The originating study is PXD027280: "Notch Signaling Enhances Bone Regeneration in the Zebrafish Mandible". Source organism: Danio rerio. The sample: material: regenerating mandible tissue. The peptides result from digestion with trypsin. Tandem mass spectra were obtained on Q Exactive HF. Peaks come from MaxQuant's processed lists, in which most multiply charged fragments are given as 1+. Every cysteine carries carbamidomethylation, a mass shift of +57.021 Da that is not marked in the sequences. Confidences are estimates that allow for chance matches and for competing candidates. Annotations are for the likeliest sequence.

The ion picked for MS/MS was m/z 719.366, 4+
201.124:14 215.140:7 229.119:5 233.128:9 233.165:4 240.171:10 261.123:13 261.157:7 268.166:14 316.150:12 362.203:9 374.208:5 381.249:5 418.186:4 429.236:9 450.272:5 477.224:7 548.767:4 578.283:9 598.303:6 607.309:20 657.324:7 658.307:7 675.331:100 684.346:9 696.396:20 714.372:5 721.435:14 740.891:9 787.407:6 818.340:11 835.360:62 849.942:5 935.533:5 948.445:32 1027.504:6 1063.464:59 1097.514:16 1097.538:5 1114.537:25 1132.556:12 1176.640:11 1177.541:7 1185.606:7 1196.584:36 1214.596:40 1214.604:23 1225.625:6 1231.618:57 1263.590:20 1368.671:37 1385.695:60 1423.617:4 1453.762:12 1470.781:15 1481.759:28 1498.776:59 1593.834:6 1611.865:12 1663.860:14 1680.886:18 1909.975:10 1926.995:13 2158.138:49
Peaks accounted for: 261.157 is y2+ +NK, 362.203 is y3+ +T, 477.224 is y4+ +D, 578.283 is y5+ +T, 675.331 is y6+ +P, 835.360 is y7+ +C, 418.186 is y7++, 948.445 is y8+ +L, 1063.464 is y9+ +D, 1263.590 is y11+ +SL, 1132.556 is b12+, 1231.618 is b13+ +V, 1385.695 is b15+ +PG, 1498.776 is b16+ +I, 1611.865 is b17+ +L, 849.942 is b18++ +S, 1926.995 is b20+ +LD, 657.324 is y6-H2O+, 658.307 is y6-NH3+, 818.340 is y7-NH3+, 1027.504 is b11-H2O+, 1114.537 is b12-H2O+, 1214.596 is b13-NH3+, 607.309 is b13-H2O++, 1368.671 is b15-NH3+, 684.346 is b15-H2O++, 1481.759 is b16-NH3+, 740.891 is b16-H2O++, 1593.834 is b17-H2O+, 1680.886 is b18-H2O+, 1909.975 is b20-NH3+, 1470.781 is a16+, 201.124 is int LS, 229.119 is int LD, 268.166 is int PGI, 316.150 is int SLD, 381.249 is int PGIL, 429.236 is int LSLD
Peptide: QVGSHAGLHSASVPGILSLDLCPTDTNK
Posterior probability: 0.99
Next best: none
PTMs: only the fixed ones
Chemical formula: C122H200N36O42S
Calculated mass: 2873.4342 Da
Intensity explained: 73%
Bonds covered: 14 of 27
Precursor neutral mass: 2873.435 Da
Residues whose order the peaks leave open: Q1-S12, P14-G15, N27-K28